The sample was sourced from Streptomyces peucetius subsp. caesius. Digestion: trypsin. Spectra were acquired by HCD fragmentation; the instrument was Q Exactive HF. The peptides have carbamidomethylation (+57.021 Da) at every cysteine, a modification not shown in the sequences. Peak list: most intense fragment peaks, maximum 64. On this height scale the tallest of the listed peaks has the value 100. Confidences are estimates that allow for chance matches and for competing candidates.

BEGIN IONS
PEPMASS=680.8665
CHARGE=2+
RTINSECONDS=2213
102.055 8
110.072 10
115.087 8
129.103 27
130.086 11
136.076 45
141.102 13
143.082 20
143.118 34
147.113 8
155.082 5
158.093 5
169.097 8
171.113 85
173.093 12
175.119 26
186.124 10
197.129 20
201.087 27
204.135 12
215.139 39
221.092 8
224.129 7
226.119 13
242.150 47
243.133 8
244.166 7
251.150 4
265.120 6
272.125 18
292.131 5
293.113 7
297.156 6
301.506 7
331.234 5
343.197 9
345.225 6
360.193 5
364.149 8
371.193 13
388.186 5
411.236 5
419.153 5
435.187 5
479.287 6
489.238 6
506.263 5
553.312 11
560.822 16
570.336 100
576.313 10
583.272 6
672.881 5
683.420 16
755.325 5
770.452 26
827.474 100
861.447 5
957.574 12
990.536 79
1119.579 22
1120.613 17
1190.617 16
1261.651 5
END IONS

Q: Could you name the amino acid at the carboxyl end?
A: R, that is, arginine.

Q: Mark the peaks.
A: 175.119: y1 +R; 345.225: y3 +AV; 570.336: y5 +PQ; 683.420: y6 +L; 770.452: y7 +S; 827.474: y8 +G; 990.536: y9 +Y; 1119.579: y10 +E; 1190.617: y11 +A; 1261.651: y12 +A; 171.113: b2 +VA; 242.150: b3 +A; 371.193: b4 +E; 158.093: y1-17; 553.312: y5-17; 143.118: a2; 343.197: a4; 115.087: AA-28 internal; 143.082: AA internal; 173.093: AE-28 internal; 201.087: AE internal; 221.092: YG internal; 226.119: PQ internal; 265.120: EY-28 internal; 272.125: AAE internal; 293.113: EY internal; 297.156: PQA internal; 364.149: AEY internal; 435.187: AAEY internal; 102.055: imm E; 136.076: imm Y

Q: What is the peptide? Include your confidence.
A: VAAEYGSLPQAVR
Confidence: confident

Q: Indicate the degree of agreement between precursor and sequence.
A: Theoretical m/z = 680.8646, thus error = +2.8 ppm.